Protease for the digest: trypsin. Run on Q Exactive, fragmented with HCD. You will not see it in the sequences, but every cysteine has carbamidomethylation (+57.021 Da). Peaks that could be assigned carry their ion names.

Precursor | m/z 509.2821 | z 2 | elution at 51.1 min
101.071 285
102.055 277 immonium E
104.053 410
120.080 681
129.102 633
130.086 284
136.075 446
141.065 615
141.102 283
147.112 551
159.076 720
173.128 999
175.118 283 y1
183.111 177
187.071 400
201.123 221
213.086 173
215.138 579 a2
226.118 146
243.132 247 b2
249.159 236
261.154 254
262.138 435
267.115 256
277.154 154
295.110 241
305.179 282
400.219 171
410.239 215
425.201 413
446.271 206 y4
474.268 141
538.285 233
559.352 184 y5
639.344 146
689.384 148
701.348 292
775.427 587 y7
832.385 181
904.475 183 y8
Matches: {"IESEIASIR": "85%", "LESEIASIR": "15%"}
The I/L forms fit the peaks equally well.
Modifications: none; Molecular formula: C43H76N12O16; Theoretical neutral mass: 1016.5502 Da; Precursor error: -0.6 ppm; Explained intensity: 19%